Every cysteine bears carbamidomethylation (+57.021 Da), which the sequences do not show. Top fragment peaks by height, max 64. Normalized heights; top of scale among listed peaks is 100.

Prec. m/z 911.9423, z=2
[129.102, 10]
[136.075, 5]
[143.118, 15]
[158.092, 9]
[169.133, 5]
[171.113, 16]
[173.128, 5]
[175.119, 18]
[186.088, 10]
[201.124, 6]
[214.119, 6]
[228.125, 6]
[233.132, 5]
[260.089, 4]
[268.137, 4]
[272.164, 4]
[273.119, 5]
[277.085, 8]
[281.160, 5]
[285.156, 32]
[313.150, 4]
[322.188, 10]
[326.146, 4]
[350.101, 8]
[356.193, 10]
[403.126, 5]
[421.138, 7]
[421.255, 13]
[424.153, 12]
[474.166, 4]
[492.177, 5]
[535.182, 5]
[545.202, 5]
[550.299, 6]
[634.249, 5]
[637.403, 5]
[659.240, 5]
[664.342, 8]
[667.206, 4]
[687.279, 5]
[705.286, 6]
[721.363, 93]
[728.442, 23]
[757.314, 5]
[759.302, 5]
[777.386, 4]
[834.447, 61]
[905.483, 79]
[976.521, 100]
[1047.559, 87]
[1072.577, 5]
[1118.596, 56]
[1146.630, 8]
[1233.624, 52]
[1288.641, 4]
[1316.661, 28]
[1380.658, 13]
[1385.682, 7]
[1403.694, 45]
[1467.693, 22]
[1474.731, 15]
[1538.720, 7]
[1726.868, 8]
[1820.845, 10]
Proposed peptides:
  AVNASM(ox)DAAAAIGNEVFR | 99%
Elemental formula: C76H123N23O27S | Mass error: +1.2 ppm | Cleavages seen: 16 of 17 | Source protein: NAD(P)-binding domain-containing protein (LOC112292593, A0A7I4F661) | Measured neutral mass: 1821.870 Da | Order taken from the database: A1-V2
Peak assignments:
| m/z | ion |
|---|---|
| 175.119 | y1 |
| 322.188 | y2 |
| 421.255 | y3 |
| 550.299 | y4 |
| 664.342 | y5 |
| 721.363 | y6 |
| 834.447 | y7 |
| 905.483 | y8 |
| 976.521 | y9 |
| 1047.559 | y10 |
| 1118.596 | y11 |
| 1233.624 | y12 |
| 1380.658 | y13 |
| 1467.693 | y14 |
| 1538.720 | y15 |
| 171.113 | b2 |
| 285.156 | b3 |
| 356.193 | b4 |
| 705.286 | b7 |
| 158.092 | y1-NH3 |
| 1316.661 | y13-CH4SO |
| 1403.694 | y14-CH4SO |
| 1474.731 | y15-CH4SO |
| 687.279 | b7-H2O |
| 759.302 | b8-NH3 |
| 143.118 | a2 |
| 186.088 | internal-NA |
| 214.119 | internal-VN |
| 273.119 | internal-NAS |
| 350.101 | internal-SM(ox)D |
| 421.138 | internal-ASM(ox)D |
Probable co-eluting peptide: SDGFVVQTGDPEGPAEGFVDPATGKVR/3 at m/z 911.45, with b3 260.089, y7 728.442, y11 1146.630, y17 1726.868

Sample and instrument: Conditions of this sample: organism: Physcomitrella patens. Proteins were proteolysed with trypsin. MS/MS acquired on Q Exactive.